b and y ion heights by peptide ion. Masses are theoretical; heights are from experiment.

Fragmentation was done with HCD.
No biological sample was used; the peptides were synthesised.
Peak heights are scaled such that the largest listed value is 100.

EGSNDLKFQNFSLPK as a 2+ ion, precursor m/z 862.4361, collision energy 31
147.113(9) y1; 244.166(100) y2
357.250(8) y3; 388.146(1) b4
444.282(6) y4; 503.173(8) b5
554.811(2) y9++; 567.265(2) b10++
591.350(3) y5; 611.353(3) y10++
616.257(4) b6; 668.867(1) y11++
684.315(1) b12++; 705.393(5) y6
725.888(2) y12++; 744.352(3) b7
769.404(3) y13++; 797.915(5) y14++
833.452(6) y7; 891.421(5) b8
980.520(22) y8; 1019.479(3) b9
1108.615(14) y9; 1133.522(2) b10
1221.699(5) y10; 1280.591(2) b11
1336.726(2) y11; 1367.623(3) b12
1480.707(9) b13

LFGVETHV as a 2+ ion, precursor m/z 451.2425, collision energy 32
118.086(6) y1; 255.145(77) y2
261.160(20) b2; 318.181(8) b3
356.193(36) y3; 394.701(5) y7++
485.235(20) y4; 584.304(11) y5
641.325(100) y6; 784.399(1) b7
788.394(33) y7

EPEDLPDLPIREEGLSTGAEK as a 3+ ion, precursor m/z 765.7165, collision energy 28
147.113(2) y1; 276.155(2) y2
404.214(2) y4; 505.262(2) y5
584.256(1) b5; 588.796(1) y11++
592.294(3) y6; 693.865(19) y13++
750.407(30) y14++; 762.399(2) y8
807.920(6) y15++; 856.447(100) y16++
912.989(9) y17++; 970.502(6) y18++
1035.023(4) y19++; 1386.722(1) y13

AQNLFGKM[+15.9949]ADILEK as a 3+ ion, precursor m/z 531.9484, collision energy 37
147.113(71) y1; 200.103(100) b2
276.155(54) y2; 314.146(38) b3
389.239(42) y3; 482.263(20) y8++
502.324(47) y4; 510.773(36) y9++
584.308(36) y10++; 617.350(25) y5
640.850(17) y11++; 688.388(47) y6
697.871(16) y12++; 835.423(37) y7
963.518(5) y8; 1020.539(31) y9
1167.608(13) y10

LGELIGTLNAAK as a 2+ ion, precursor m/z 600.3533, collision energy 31
147.113(12) y1; 171.113(33) b2
218.150(5) y2; 289.187(4) y3
300.155(85) b3; 394.237(2) y8++
403.230(9) y4; 413.239(44) b4
516.314(8) y5; 526.324(5) b5
617.362(10) y6; 674.383(100) y7
787.467(49) y8; 900.551(16) y9
1029.594(3) y10; 1086.615(11) y11

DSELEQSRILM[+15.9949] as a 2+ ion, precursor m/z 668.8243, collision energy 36
166.053(100) y1; 203.066(35) b2
279.137(44) y2; 332.109(76) b3
392.221(4) y3; 445.193(15) b4
473.217(4) b8++; 548.323(17) y4
574.235(4) b5; 635.354(43) y5
763.413(57) y6; 892.456(62) y7
945.427(21) b8; 1005.540(24) y8
1058.511(12) b9; 1134.582(3) y9
1171.595(10) b10

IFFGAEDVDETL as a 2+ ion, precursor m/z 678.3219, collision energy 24
132.102(92) y1; 233.150(100) y2
261.160(52) b2; 408.228(11) b3
477.219(12) y4; 536.287(15) b5
665.329(20) b6; 780.356(20) b7
820.357(10) y7; 879.425(36) b8
994.452(37) b9; 1095.484(19) y10
1123.494(48) b10

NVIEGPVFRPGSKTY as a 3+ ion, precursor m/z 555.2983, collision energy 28
182.081(3) y1; 214.119(68) b2
283.129(10) y2; 327.203(15) b3
411.224(2) y3; 456.245(2) b4
478.253(2) y8++; 555.309(1) b10++
576.314(17) y10++; 604.825(65) y11++
652.330(6) y6; 669.346(58) y12++
725.888(100) y13++; 775.422(1) y14++
808.431(3) y7; 955.500(4) y8
1151.621(1) y10; 1208.642(5) y11

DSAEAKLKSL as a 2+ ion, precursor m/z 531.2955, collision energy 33
132.102(23) y1; 203.066(63) b2
219.134(100) y2; 274.103(20) b3
330.226(6) y6++; 347.229(32) y3
394.747(11) y7++; 403.146(28) b4
422.232(5) b8++; 430.266(68) y8++
460.313(20) y4; 465.748(39) b9++
473.782(42) y9++; 474.183(20) b5
588.408(23) y5; 602.278(6) b6
659.445(47) y6; 715.362(26) b7
788.488(32) y7; 843.457(12) b8
859.525(20) y8; 930.489(3) b9

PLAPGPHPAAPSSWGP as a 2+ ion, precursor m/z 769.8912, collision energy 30
116.071(54) y1; 173.092(100) y2
211.144(42) b2; 282.181(38) b3
359.171(16) y3; 455.251(5) b10++
590.809(11) b13++; 629.304(17) y13++
630.288(24) y6; 670.367(52) b7
683.849(14) b14++; 701.325(6) y7
712.359(13) b15++; 838.457(10) b9
869.415(15) y9; 909.494(47) b10
1093.579(9) b12; 1180.611(38) b13
1257.601(28) y13; 1328.638(11) y14
1366.690(36) b14

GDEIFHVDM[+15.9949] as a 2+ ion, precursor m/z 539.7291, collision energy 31
166.053(41) y1; 173.056(68) b2
281.080(24) y2; 302.098(68) b3
380.149(14) y3; 389.184(4) y6++
415.182(8) b4; 453.705(1) y7++
517.208(36) y4; 664.276(100) y5
699.310(8) b6; 777.360(47) y6
798.378(7) b7; 906.403(21) y7
913.405(13) b8

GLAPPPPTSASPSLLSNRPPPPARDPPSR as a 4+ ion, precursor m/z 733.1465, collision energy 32
171.113(20) b2; 175.119(6) y1
242.150(14) b3; 339.203(6) b4
436.255(3) b5; 456.257(100) y4
593.820(6) y11++; 652.025(6) y18+++
681.036(14) y19+++; 704.715(3) y20+++
733.726(11) y21+++; 767.408(9) y22+++
799.759(40) y23+++; 832.110(89) y24+++
864.461(43) y25+++; 896.812(9) y26+++
1021.051(14) y19++; 1199.135(6) y23++